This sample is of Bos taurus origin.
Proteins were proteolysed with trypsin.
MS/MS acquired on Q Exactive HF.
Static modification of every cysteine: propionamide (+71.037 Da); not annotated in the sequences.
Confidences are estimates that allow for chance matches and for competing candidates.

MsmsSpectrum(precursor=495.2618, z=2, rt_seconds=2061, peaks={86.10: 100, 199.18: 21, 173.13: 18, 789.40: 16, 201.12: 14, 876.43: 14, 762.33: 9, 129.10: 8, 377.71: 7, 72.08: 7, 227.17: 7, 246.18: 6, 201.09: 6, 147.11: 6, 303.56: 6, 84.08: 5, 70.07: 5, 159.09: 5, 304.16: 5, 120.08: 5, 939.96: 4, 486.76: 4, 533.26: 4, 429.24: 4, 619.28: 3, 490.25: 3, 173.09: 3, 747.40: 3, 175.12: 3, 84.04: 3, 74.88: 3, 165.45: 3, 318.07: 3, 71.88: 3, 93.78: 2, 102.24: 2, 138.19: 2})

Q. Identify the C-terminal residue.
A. That is lysine (K).

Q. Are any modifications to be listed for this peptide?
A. No, none.

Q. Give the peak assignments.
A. L/I immonium (86.10); a(2) (173.13); y(7) (789.40); b(2) (201.12); y(8) (876.43); y(1)-H2O (129.10); V immonium (72.08); y(2) (246.18); y(1) (147.11); K-NH3 immonium (84.08); y(5) (619.28); y(4) (490.25); E-H2O immonium (84.04)

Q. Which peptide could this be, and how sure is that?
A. ISGLEEDVK
ID confidence: very strong

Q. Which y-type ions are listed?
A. y1, y2, y4, y5, y7 and y8.

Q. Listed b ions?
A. b2.